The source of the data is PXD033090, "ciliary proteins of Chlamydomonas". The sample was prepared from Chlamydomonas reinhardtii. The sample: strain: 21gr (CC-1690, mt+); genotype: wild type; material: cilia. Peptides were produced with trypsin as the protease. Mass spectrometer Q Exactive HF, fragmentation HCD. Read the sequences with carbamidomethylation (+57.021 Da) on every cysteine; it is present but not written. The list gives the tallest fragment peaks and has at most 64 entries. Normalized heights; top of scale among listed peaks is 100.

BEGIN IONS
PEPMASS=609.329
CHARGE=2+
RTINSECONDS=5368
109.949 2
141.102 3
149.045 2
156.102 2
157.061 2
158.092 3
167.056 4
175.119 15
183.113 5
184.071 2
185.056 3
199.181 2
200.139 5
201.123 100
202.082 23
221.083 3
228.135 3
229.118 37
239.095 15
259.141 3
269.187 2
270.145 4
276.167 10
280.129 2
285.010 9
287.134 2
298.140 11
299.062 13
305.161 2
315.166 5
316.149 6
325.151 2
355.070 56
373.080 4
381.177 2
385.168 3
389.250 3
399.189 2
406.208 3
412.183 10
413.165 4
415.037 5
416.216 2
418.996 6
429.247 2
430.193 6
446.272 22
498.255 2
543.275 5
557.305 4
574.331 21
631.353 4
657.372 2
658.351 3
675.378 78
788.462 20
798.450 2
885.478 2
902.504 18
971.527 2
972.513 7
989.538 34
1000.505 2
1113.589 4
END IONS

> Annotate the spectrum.
175.12: y1
276.17: y2
389.25: y3
446.27: y4
574.33: y5
675.38: y6
788.46: y7
902.50: y8
989.54: y9
229.12: b2
316.15: b3
430.19: b4
543.28: b5
158.09: y1-17
259.14: y2-17
429.25: y4-17
557.31: y5-17
657.37: y6-18
658.35: y6-17
885.48: y8-17
971.53: y9-18
972.51: y9-17
298.14: b3-18
412.18: b4-18
413.17: b4-17
201.12: a2
184.07: int(SN-18)
200.14: int(NI-28)
202.08: int(SN)
228.14: int(NI)
287.13: int(TQG)
315.17: int(LSN)
416.22: int(SNIT)

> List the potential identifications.
DLSNITQGLTR
Reliability: 0.99

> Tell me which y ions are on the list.
y1, y2, y3, y4, y5, y6, y7, y8 and y9.

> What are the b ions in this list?
b2, b3, b4 and b5.

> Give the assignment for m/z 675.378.
The ion y6 accounts for m/z 675.378: the last 6 residues (TQGLTR), charge 1+.